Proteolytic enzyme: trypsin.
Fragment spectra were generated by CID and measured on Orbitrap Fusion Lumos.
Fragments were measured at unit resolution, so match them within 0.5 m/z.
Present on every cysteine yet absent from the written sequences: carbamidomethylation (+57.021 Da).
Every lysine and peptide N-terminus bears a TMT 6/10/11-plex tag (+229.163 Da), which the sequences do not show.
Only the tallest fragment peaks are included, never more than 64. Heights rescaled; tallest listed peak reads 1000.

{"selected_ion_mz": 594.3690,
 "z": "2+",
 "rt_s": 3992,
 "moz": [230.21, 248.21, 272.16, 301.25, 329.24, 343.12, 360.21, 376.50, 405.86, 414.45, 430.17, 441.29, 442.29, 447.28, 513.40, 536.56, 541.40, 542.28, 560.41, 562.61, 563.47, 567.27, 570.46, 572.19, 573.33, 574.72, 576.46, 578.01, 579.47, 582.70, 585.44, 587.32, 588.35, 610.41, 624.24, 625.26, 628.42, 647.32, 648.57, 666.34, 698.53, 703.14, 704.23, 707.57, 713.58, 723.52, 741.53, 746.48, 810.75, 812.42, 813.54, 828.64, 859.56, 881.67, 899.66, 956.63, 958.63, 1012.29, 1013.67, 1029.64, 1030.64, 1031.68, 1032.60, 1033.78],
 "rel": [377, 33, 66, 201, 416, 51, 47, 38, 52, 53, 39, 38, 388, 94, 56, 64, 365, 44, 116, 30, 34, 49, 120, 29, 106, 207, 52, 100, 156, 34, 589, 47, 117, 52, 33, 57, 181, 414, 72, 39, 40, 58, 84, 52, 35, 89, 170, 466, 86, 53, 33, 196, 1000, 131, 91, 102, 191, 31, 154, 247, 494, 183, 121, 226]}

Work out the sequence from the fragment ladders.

Precursor m/z 594.3690, charge 2+, neutral mass 1186.723 Da.

Series: y; read from: C-terminus; start: water plus a proton (19.018):
y? 360.21: +341.19 = a gap of unknown composition
y? 447.28: +87.07 = S
y? 560.41: +113.13 = L/I
y? 647.32: +86.91 = S
y? 746.48: +99.16 = V
y? 859.56: +113.08 = L/I
What remains between the final y ion and the whole peptide (MH+)? 328.17 = V with the terminal +229.16

b ions, from the N-terminus, starting at a proton (1.007):
b1 329.24: +328.23 = V with the terminal +229.16
b2 442.29: +113.05 = L/I
b3 541.40: +99.11 = V
b4 628.42: +87.02 = S
b5 741.53: +113.11 = L/I
b6 828.64: +87.11 = S
b7 899.66: +71.02 = A
b8 956.63: +56.97 = G
b9 1013.67: +57.04 = G
Beyond the last b ion, up to the whole peptide (MH+, less water): 156.05 = R

The peptide matched here is VLVSLSAGGR; its mass is calculated as 1186.724 Da. The ladders do not distinguish L from I.

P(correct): 0.99
Ion assignments:
272.16 y3-NH3
301.25 a1
329.24 b1
343.12 y4-NH3
360.21 y4
414.45 a2
442.29 b2
447.28 y5
513.40 a3
541.40 b3
560.41 y6
585.44 precursor-H2O++
610.41 b4-H2O
628.42 b4
647.32 y7
713.58 a5
723.52 b5-H2O
741.53 b5
746.48 y8
828.64 b6
859.56 y9
881.67 b7-H2O
899.66 b7
956.63 b8
1013.67 b9